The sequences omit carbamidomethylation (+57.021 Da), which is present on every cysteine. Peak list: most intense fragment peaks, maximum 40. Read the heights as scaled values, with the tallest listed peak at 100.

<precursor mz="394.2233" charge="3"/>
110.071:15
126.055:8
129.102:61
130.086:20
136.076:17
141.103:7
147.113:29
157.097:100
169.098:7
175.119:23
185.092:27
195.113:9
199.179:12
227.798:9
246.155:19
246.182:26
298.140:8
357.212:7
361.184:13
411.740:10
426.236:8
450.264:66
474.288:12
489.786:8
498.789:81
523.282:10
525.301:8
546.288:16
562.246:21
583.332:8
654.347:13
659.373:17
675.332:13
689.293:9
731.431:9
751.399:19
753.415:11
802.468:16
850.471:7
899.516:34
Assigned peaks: 147.113 -> y1 +K | 246.182 -> y2 +V | 474.288 -> y4 +VE | 731.431 -> y6 +EK | 802.468 -> y7 +A | 899.516 -> y8 +P | 450.264 -> y8^2+ | 498.789 -> y9^2+ +P | 185.092 -> b2 +SP | 129.102 -> y1-18 | 130.086 -> y1-17 | 357.212 -> y3-18 | 489.786 -> y9-18^2+ | 361.184 -> b4-18 | 157.097 -> a2 | 141.103 -> internal PA-28 | 169.098 -> internal PA | 195.113 -> internal PP | 298.140 -> internal PAE | 426.236 -> internal PAEK | 525.301 -> internal PAEKV | 654.347 -> internal PAEKVE
Putative IDs:
* SPPPAEKVEVK (99%)
Precursor mass error: -1.6 ppm
Bond coverage: 7 of 10
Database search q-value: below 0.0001
From protein: BAG family molecular chaperone regulator 3 (Bag3, Q9JLV1)
Position in protein: 360-370
Residues the ladder does not order: S1-P2, E6-K7, V8-E9

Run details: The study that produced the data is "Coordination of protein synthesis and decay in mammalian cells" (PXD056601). Species: Mus musculus. Cleaved with trypsin. For these measurements the instrument was Orbitrap Exploris 480 and fragmentation was done by HCD.